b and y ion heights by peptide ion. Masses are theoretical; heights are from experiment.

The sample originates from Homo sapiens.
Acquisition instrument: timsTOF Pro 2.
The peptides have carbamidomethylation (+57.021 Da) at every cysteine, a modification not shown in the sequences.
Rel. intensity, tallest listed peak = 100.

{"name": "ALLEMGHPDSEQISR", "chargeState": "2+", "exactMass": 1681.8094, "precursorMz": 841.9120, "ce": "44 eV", "peak_list": [[752.376, 44, "b7"], [931.448, 100, "y8"], [1068.507, 16, "y9"], [1125.528, 45, "y10"], [1256.569, 46, "y11"]]}

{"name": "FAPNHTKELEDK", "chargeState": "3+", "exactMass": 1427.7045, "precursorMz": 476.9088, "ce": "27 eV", "peak_list": [[219.113, 96, "b2"], [262.140, 87, "y2"], [391.182, 49, "y3"], [431.729, 75, "y7++"], [500.259, 76, "y8++"], [557.280, 72, "y9++"], [605.807, 87, "y10++"], [633.309, 100, "y5"], [641.325, 64, "y11++"], [761.404, 58, "y6"], [862.452, 42, "y7"], [999.511, 75, "y8"]]}

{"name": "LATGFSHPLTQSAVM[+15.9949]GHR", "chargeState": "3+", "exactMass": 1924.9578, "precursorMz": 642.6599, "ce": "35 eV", "peak_list": [[369.199, 60, "y3"], [501.743, 54, "y9++"], [516.235, 47, "y4"], [606.811, 41, "y11++"], [615.303, 19, "y5"], [675.341, 100, "y12++"], [686.340, 60, "y6"], [773.372, 49, "y7"], [820.902, 35, "y15++"], [871.426, 99, "y16++"], [901.431, 40, "y8"], [906.944, 43, "y17++"], [1002.479, 26, "y9"], [1115.563, 35, "y10"], [1153.600, 28, "b11"], [1212.615, 31, "y11"]]}

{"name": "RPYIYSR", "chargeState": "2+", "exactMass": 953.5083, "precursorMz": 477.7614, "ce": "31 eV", "peak_list": [[417.224, 20, "b3"], [425.214, 52, "y3"], [530.309, 53, "b4"], [538.298, 34, "y4"], [693.372, 64, "b5"], [701.362, 34, "y5"], [780.404, 27, "b6"], [798.414, 100, "y6"]]}

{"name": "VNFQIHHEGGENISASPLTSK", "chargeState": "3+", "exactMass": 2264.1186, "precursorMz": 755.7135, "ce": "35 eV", "peak_list": [[335.193, 18, "y3"], [489.246, 29, "b4"], [545.329, 27, "y5"], [560.270, 28, "b10++"], [602.314, 34, "y12++"], [624.791, 100, "b11++"], [632.361, 31, "y6"], [681.813, 35, "b12++"], [695.346, 32, "y14++"], [703.398, 34, "y7"], [738.355, 57, "b13++"], [739.389, 25, "b6"], [763.876, 27, "y15++"], [781.871, 29, "b14++"], [790.430, 50, "y8"], [832.405, 35, "y16++"], [860.906, 36, "b16++"], [876.448, 19, "b7"], [888.947, 32, "y17++"], [903.515, 15, "y9"], [952.977, 32, "y18++"], [1005.490, 20, "b8"], [1017.557, 12, "y10"], [1026.511, 34, "y19++"], [1062.512, 17, "b9"], [1083.532, 29, "y20++"], [1260.643, 3, "y13"], [1389.686, 10, "y14"]]}

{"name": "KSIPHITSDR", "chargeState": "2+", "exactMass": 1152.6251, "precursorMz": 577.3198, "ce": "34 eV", "peak_list": [[426.271, 52, "b4"], [478.226, 49, "y4"], [591.310, 67, "y5"], [728.369, 60, "y6"], [825.421, 100, "y7"], [1025.537, 43, "y9"]]}

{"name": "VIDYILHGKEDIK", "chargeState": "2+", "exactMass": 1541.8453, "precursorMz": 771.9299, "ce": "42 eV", "peak_list": [[213.160, 83, "b2"], [328.187, 81, "b3"], [491.250, 92, "b4"], [504.266, 76, "y4"], [604.334, 70, "b5"], [632.361, 27, "y5"], [689.383, 65, "y6"], [826.442, 59, "y7"], [854.477, 24, "b7"], [911.499, 40, "b8"], [939.526, 94, "y8"], [1039.594, 93, "b9"], [1052.610, 100, "y9"], [1168.636, 76, "b10"], [1215.673, 64, "y10"], [1283.663, 55, "b11"], [1330.700, 79, "y11"]]}

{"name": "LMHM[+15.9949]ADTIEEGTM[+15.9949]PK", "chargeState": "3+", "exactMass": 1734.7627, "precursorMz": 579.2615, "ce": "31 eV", "peak_list": [[244.166, 62, "y2"], [382.191, 32, "b3"], [465.215, 36, "b8++"], [492.249, 24, "y4"], [529.226, 68, "b4"], [549.270, 79, "y5"], [594.257, 48, "b10++"], [600.263, 65, "b5"], [678.313, 51, "y6"], [715.290, 51, "b6"], [807.355, 100, "y7"], [811.847, 60, "y14++"], [816.338, 81, "b7"], [920.439, 43, "y8"], [929.422, 82, "b8"]]}

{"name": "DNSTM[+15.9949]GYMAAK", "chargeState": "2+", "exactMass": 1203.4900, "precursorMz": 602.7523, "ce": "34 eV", "peak_list": [[230.077, 100, "b2"], [289.187, 63, "y3"], [317.109, 53, "b3"], [418.157, 59, "b4"], [420.228, 70, "y4"], [583.291, 53, "y5"], [640.312, 59, "y6"], [785.277, 80, "b7"], [787.348, 74, "y7"], [888.395, 54, "y8"], [975.427, 74, "y9"], [1089.470, 38, "y10"]]}

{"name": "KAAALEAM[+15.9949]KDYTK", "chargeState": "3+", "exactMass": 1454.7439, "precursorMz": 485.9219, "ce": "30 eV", "peak_list": [[411.224, 33, "y3"], [455.298, 68, "b5"], [526.251, 94, "y4"], [557.776, 82, "y9++"], [584.340, 78, "b6"], [593.295, 100, "y10++"], [628.813, 71, "y11++"], [654.346, 60, "y5"], [655.326, 51, "b12++"], [655.377, 51, "b7"], [664.332, 82, "y12++"], [801.381, 47, "y6"], [872.418, 57, "y7"], [1001.461, 54, "y8"], [1185.582, 59, "y10"]]}

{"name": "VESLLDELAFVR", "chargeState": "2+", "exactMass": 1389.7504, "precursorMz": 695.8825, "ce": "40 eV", "peak_list": [[229.118, 58, "b2"], [316.150, 94, "b3"], [429.234, 79, "b4"], [492.293, 100, "y4"], [734.420, 19, "y6"], [849.446, 44, "y7"], [962.531, 20, "y8"], [1075.615, 33, "y9"], [1162.647, 86, "y10"]]}

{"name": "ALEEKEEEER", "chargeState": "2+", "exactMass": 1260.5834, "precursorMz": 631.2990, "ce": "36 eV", "peak_list": [[304.162, 58, "y2"], [314.171, 50, "b3"], [433.204, 61, "y3"], [443.214, 17, "b4"], [562.247, 52, "y4"], [571.309, 55, "b5"], [691.289, 100, "y5"], [700.351, 27, "b6"], [819.384, 59, "y6"], [948.427, 61, "y7"], [958.436, 32, "b8"], [1077.469, 62, "y8"]]}

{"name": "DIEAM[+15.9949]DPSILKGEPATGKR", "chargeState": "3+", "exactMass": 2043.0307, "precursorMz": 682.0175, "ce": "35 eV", "peak_list": [[229.118, 53, "b2"], [315.190, 60, "y6++"], [358.161, 100, "b3"], [360.235, 32, "y3"], [429.198, 45, "b4"], [461.283, 50, "y4"], [472.270, 75, "y9++"], [528.812, 58, "y10++"], [532.320, 51, "y5"], [576.233, 44, "b5"], [585.354, 60, "y11++"], [615.308, 62, "b11++"], [628.870, 47, "y12++"], [629.373, 35, "y6"], [643.818, 51, "b12++"], [677.396, 86, "y13++"], [691.260, 43, "b6"], [734.910, 45, "y14++"], [758.416, 74, "y7"], [808.427, 73, "y15++"], [815.437, 39, "y8"], [843.946, 91, "y16++"], [908.467, 87, "y17++"], [943.532, 37, "y9"], [1056.616, 6, "y10"], [1169.700, 36, "y11"], [1256.732, 40, "y12"], [1353.785, 45, "y13"], [1468.812, 41, "y14"]]}

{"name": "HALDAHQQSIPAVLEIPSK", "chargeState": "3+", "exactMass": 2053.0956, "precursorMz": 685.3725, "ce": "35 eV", "peak_list": [[209.103, 51, "b2"], [323.159, 29, "b6++"], [331.198, 65, "y3"], [387.188, 49, "b7++"], [437.214, 37, "b4"], [444.282, 35, "y4"], [451.217, 51, "b8++"], [477.287, 45, "y9++"], [494.733, 100, "b9++"], [508.251, 19, "b5"], [551.275, 25, "b10++"], [573.324, 24, "y5"], [599.802, 25, "b11++"], [635.320, 27, "b12++"], [645.310, 26, "b6"], [684.855, 32, "b13++"], [686.408, 27, "y6"], [705.404, 28, "y13++"], [741.397, 29, "b14++"], [773.369, 28, "b7"], [773.933, 31, "y14++"], [785.477, 32, "y7"], [805.918, 34, "b15++"], [809.452, 23, "y15++"], [856.514, 23, "y8"], [901.427, 9, "b8"], [923.507, 30, "y17++"], [953.567, 50, "y9"], [959.026, 30, "y18++"], [988.460, 27, "b9"], [1066.651, 8, "y10"], [1101.544, 30, "b10"], [1153.683, 25, "y11"], [1281.741, 20, "y12"], [1368.702, 11, "b13"]]}